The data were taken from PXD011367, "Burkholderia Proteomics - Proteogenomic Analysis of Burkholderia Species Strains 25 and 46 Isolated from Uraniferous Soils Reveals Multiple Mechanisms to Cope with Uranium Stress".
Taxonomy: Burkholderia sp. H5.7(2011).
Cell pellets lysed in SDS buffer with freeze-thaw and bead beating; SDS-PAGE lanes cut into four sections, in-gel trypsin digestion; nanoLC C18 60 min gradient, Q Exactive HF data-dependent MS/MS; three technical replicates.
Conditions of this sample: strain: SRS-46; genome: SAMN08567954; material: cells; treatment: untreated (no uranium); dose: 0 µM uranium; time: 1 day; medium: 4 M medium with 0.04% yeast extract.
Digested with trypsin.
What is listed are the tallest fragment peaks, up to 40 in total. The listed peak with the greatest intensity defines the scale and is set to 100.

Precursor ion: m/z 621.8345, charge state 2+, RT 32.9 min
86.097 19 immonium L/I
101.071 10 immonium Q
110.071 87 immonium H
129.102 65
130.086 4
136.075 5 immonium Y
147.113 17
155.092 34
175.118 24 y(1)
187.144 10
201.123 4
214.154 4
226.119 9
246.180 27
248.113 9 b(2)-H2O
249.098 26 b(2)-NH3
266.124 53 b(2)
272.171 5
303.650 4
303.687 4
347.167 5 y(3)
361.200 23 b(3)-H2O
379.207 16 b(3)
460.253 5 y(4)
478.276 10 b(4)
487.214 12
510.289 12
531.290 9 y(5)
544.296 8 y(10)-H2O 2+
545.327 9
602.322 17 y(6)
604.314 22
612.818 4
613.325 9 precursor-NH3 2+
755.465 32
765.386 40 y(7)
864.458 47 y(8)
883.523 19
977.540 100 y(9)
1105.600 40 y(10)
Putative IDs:
1. HQLVYAALGDR - near certain, 99%
Chemical formula: C55H87N17O16; Explained intensity: 65%; Bond coverage: 9 of 10; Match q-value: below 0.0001; Observed mass: 1241.654 Da
Likely also present: DDKGAPIALDVK/2 at m/z 621.34, with 147.11: y(1) | 246.18: y(2) | 487.21: b(5) | 545.33: y(5) | 755.47: y(7) | 883.52: y(9)